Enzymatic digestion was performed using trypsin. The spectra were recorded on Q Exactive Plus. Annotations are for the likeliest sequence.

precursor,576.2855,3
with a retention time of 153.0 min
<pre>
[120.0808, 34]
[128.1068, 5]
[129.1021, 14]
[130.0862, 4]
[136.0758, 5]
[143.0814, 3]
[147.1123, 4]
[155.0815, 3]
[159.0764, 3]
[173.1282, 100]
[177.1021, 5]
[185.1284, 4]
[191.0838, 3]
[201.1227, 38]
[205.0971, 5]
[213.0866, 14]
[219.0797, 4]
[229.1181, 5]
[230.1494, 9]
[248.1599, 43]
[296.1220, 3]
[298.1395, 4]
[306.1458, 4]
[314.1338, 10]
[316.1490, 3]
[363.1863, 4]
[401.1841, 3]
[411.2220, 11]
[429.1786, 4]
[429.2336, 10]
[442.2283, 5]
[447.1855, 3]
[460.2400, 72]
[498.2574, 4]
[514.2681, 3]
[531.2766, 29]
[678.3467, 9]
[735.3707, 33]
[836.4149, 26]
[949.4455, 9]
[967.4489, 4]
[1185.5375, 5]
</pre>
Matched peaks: 147.1123 is y1 +K, 248.1599 is y2 +T, 363.1863 is y3 +D, 460.2400 is y4 +P, 531.2766 is y5 +A, 678.3467 is y6 +F, 735.3707 is y7 +G, 836.4149 is y8 +T, 967.4489 is y9 +M, 1185.5375 is y11 +SM, 201.1227 is b2 +SI, 429.2336 is b4 +LD, 129.1021 is y1-H2O, 130.0862 is y1-NH3, 230.1494 is y2-H2O, 442.2283 is y4-H2O, 949.4455 is y9-H2O, 411.2220 is b4-H2O, 173.1282 is a2, 159.0764 is int(TG), 177.1021 is int(GF-CO), 191.0838 is int(SM-CO), 205.0971 is int(GF), 213.0866 is int(PD), 219.0797 is int(SM), 229.1181 is int(LD), 296.1220 is int(PDT-H2O), 298.1395 is int(DIS-H2O), 306.1458 is int(TGF), 314.1338 is int(PDT), 316.1490 is int(DIS), 120.0808 is F immonium
Assignment: SILDISMMTGFAPDTK
Conf.: 98%
Theoretical neutral mass: 1725.8317 Da
Error: +1.7 ppm
Neutral mass: 1725.835 Da